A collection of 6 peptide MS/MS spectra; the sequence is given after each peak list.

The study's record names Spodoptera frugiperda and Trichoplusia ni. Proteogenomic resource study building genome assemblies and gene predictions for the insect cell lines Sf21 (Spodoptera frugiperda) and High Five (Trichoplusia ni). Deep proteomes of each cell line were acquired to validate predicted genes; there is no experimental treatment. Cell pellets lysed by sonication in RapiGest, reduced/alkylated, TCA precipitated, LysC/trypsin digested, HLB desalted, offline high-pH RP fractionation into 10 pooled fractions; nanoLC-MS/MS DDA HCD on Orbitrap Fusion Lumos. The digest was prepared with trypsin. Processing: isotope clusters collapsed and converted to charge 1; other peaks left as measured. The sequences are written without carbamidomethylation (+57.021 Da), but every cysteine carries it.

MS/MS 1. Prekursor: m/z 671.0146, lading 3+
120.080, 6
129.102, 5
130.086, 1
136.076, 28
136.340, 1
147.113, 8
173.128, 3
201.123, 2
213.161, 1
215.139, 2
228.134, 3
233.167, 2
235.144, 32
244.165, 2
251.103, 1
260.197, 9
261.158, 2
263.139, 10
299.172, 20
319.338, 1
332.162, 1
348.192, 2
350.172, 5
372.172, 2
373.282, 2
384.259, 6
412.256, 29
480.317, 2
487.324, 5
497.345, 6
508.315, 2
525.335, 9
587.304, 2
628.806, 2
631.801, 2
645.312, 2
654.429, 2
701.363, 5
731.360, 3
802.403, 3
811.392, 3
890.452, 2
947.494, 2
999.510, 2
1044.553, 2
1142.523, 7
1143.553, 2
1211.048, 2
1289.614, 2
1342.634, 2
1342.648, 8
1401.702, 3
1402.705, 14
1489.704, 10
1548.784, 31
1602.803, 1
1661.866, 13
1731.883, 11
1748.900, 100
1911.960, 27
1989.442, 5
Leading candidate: VYSLFLDEHRSEQFLK
Est. probability: 0.99
Explained intensity: 65%; Backbone bonds with an ion: 9 of 15
Identified fragments: imm(F) at 120.080 | y1-H2O at 129.102 | y1-NH3 at 130.086 | imm(Y) at 136.076 | y1 at 147.113 | internal-SL-CO at 173.128 | internal-SL at 201.123 | internal-LF-CO at 233.167 | a2 at 235.144 | internal-YS at 251.103 | y2 at 260.197 | internal-LF at 261.158 | b2 at 263.139 | b3-H2O at 332.162 | internal-SLF at 348.192 | b3 at 350.172 | y9++ at 587.304 | y11++ at 701.363 | y8 at 1044.553 | y11 at 1401.702 | y12 at 1548.784 | y13 at 1661.866 | y14-NH3 at 1731.883 | y14 at 1748.900 | y15 at 1911.960

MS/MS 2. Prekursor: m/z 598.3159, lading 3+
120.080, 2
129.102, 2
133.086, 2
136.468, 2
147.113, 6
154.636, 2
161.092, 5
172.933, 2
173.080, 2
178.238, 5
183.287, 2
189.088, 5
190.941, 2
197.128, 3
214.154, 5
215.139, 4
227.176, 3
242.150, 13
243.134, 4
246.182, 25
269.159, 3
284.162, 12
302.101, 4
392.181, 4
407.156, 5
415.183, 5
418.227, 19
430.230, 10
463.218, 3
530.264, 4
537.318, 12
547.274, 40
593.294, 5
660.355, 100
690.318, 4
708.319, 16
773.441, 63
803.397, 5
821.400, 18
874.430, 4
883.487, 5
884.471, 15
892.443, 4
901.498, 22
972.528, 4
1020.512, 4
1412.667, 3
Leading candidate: STLQYDLAQILEGDVK
Est. probability: 0.99
Explained intensity: 91%; Backbone bonds with an ion: 12 of 15; From protein: Conserved oligomeric Golgi complex subunit 1 (LOC113503349, A0A7E5WK17)
Identified fragments: y1-H2O at 129.102 | y1 at 147.113 | a2 at 161.092 | b2 at 189.088 | internal-TL-H2O at 197.128 | internal-LQ-CO at 214.154 | internal-TL at 215.139 | internal-IL at 227.176 | internal-LQ at 242.150 | internal-LE at 243.134 | y2 at 246.182 | b3-H2O at 284.162 | internal-EGD at 302.101 | internal-YDL at 392.181 | internal-QYD at 407.156 | internal-LEGD at 415.183 | y4 at 418.227 | b4 at 430.230 | internal-YDLA at 463.218 | y5 at 547.274 | b5 at 593.294 | y6 at 660.355 | b6-H2O at 690.318 | b6 at 708.319 | y7 at 773.441 | b7-H2O at 803.397 | b7 at 821.400 | b8-H2O at 874.430 | y8-H2O at 883.487 | y8-NH3 at 884.471 | b8 at 892.443 | y8 at 901.498 | y9 at 972.528 | b9 at 1020.512

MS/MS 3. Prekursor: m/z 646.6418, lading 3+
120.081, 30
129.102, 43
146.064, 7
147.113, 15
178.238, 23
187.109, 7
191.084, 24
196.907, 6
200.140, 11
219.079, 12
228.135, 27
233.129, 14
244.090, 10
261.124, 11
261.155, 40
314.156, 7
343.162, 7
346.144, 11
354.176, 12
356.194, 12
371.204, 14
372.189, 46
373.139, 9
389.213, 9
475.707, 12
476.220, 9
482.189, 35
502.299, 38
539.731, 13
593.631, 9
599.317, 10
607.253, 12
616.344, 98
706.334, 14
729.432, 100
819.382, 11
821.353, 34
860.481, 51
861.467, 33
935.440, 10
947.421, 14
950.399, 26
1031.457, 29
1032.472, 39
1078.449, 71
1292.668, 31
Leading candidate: MSMKEVDEQMLNIQNK
Est. probability: 0.99
Explained intensity: 67%; Backbone bonds with an ion: 12 of 15
Identified fragments: y1-H2O at 129.102 | y1 at 147.113 | a2 at 191.084 | internal-LN-CO at 200.140 | b2 at 219.079 | internal-LN at 228.135 | y2 at 261.155 | internal-NIQ at 356.194 | y3-H2O at 371.204 | y3-NH3 at 372.189 | y3 at 389.213 | b8++ at 475.707 | internal-SMKE at 476.220 | y4 at 502.299 | b9++ at 539.731 | y5-NH3 at 599.317 | b5 at 607.253 | y5 at 616.344 | b6 at 706.334 | y6 at 729.432 | b7 at 821.353 | y7 at 860.481 | b8 at 950.399 | b9 at 1078.449

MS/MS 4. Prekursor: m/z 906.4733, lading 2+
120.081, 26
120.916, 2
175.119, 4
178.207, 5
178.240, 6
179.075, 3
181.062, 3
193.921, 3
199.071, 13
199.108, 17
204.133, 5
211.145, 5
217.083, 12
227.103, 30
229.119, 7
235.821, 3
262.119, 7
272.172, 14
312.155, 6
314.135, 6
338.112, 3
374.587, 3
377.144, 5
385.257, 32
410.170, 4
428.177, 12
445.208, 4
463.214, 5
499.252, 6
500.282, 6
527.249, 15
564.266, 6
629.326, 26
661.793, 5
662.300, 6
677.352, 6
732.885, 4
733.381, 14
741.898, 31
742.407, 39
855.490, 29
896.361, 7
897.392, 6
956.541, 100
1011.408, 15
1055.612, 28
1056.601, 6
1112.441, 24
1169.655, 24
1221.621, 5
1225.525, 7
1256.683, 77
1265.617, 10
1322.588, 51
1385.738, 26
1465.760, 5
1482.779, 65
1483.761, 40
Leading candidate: ESLPESNVTLIEDLPR
Est. probability: 0.99
Explained intensity: 69%; Backbone bonds with an ion: 14 of 15
Identified fragments: y1 at 175.119 | b2-H2O at 199.071 | internal-PE-CO at 199.108 | internal-LP at 211.145 | b2 at 217.083 | internal-PE at 227.103 | internal-DL at 229.119 | y2 at 272.172 | b3-H2O at 312.155 | internal-PES at 314.135 | y3 at 385.257 | internal-PESN at 428.177 | y4 at 500.282 | internal-PESNV at 527.249 | y5 at 629.326 | y13-H2O++ at 732.885 | y13-NH3++ at 733.381 | y13++ at 741.898 | y6 at 742.407 | y7 at 855.490 | y8 at 956.541 | y9 at 1055.612 | y10 at 1169.655 | y11 at 1256.683 | y12 at 1385.738 | y13-NH3 at 1465.760 | y13 at 1482.779

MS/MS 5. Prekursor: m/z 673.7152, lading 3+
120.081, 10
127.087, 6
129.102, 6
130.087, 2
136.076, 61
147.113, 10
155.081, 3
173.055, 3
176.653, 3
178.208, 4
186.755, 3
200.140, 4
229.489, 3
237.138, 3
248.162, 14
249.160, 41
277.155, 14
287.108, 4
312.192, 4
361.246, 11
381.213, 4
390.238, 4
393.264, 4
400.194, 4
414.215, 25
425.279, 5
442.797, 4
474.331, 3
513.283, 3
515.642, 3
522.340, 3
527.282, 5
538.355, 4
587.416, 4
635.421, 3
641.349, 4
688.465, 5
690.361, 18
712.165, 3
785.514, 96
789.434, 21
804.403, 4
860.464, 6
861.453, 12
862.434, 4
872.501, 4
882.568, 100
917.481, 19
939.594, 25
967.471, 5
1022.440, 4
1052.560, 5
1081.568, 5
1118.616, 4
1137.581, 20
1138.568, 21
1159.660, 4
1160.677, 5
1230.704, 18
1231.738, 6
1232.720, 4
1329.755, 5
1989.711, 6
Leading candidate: LYLYHVAGYGPPTLLLTK
Est. probability: 0.99
Explained intensity: 78%; Backbone bonds with an ion: 15 of 17
Identified fragments: internal-GP-CO at 127.087 | y1-H2O at 129.102 | y1-NH3 at 130.087 | imm(Y) at 136.076 | y1 at 147.113 | internal-GP at 155.081 | y2 at 248.162 | a2 at 249.160 | b2 at 277.155 | internal-PTL at 312.192 | y3 at 361.246 | b3 at 390.238 | y7++ at 393.264 | internal-LYH at 414.215 | internal-PTLL at 425.279 | y4 at 474.331 | internal-LYHV at 513.283 | y5 at 587.416 | y6 at 688.465 | b5 at 690.361 | y7 at 785.514 | b6 at 789.434 | b7 at 860.464 | y8 at 882.568 | b8 at 917.481 | y9 at 939.594 | b10 at 1137.581 | y11 at 1159.660 | y12 at 1230.704 | y13 at 1329.755

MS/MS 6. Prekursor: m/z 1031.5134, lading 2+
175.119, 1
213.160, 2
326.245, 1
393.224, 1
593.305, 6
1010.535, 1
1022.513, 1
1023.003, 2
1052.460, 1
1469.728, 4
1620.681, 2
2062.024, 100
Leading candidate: VLLVGGAERDNTEDAEFAR
Est. probability: 0.90
Explained intensity: 99%; Backbone bonds with an ion: 6 of 18; From protein: Vinculin (LOC113497872, A0A7E5VYM8)
Identified fragments: y1 at 175.119 | b2 at 213.160 | b3 at 326.245 | y3 at 393.224 | y5 at 593.305 | precursor-H2O++ at 1022.513 | precursor-NH3++ at 1023.003 | y9 at 1052.460 | b14 at 1469.728 | y15-NH3 at 1620.681 | precursor at 2062.024